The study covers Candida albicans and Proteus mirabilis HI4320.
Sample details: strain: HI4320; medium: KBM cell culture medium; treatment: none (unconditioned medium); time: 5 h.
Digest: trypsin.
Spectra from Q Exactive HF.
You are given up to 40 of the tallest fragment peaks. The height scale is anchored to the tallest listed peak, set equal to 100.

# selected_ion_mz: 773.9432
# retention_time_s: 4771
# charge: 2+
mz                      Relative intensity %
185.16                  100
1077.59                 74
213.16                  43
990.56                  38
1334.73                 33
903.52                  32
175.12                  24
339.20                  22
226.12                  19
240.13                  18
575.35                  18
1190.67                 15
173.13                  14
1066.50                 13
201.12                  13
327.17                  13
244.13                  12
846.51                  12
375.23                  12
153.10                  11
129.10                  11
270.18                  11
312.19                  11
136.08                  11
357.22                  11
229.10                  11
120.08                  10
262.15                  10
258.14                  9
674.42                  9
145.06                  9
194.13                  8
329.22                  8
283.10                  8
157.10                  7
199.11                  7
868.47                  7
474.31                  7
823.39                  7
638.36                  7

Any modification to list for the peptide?
No.

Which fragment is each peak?
129.10 → internal VG-CO
145.06 → internal GS
157.10 → internal VG
173.13 → internal SL-CO
175.12 → y1+
185.16 → a2+
201.12 → internal SL
213.16 → b2+
226.12 → internal VGS-H2O
240.13 → internal GSL-H2O
244.13 → internal VGS
258.14 → internal GSL
262.15 → y2+
270.18 → b3+
339.20 → b4-H2O+
357.22 → b4+
375.23 → y3+
474.31 → y4+
575.35 → y5+
674.42 → y6+
846.51 → y8+
903.52 → y9+
990.56 → y10+
1077.59 → y11+
1190.67 → y12+
1334.73 → y14+

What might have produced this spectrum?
{"IVGSLSSGATVTVLSR": 0.99}

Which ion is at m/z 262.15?
The peak at m/z 262.15 comes from y2+, that is, the last 2 residues (SR), charge 1+.